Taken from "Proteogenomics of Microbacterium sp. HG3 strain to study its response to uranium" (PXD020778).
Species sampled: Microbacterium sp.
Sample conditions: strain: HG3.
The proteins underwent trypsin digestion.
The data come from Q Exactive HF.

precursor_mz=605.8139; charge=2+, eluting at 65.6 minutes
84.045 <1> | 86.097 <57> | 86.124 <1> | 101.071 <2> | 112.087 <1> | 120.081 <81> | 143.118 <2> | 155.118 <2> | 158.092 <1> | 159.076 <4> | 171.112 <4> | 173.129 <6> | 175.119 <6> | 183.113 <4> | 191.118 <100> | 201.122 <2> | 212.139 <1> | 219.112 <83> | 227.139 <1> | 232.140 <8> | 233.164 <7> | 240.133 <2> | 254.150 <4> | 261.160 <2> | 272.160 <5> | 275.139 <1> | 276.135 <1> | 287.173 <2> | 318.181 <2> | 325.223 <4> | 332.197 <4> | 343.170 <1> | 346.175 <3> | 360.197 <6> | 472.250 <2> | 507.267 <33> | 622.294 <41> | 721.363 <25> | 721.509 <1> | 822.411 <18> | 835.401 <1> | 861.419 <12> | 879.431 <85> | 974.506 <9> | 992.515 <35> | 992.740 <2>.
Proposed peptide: AFLGTVDFQGR
Chance of being right: 0.99
PTMs: none
Precursor mass error: -0.8 ppm
Intensity explained: 97%
Backbone bonds with an ion: 9 of 10
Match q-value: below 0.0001
Observed mass: 1209.613 Da
Labelled peaks:
84.045  Imm-Q-NH3
86.097  Imm-L/I
101.071  Imm-Q
112.087  Imm-R-NH3
120.081  Imm-F
143.118  internal LG-CO
158.092  y_1-NH3+
159.076  internal GT
171.112  internal LG
173.129  internal TV-CO
175.119  y_1+
183.113  internal TV-H2O
191.118  a_2+
201.122  internal TV
219.112  b_2+
232.140  y_2+
233.164  internal FL-CO
254.150  internal LGT-H2O
261.160  internal FL
272.160  internal LGT
276.135  internal FQ
318.181  internal FLG
332.197  b_3+
343.170  y_3-NH3+
360.197  y_3+
472.250  b_5-H2O+
507.267  y_4+
622.294  y_5+
721.363  y_6+
822.411  y_7+
861.419  y_8-H2O+
879.431  y_8+
974.506  y_9-H2O+
992.515  y_9+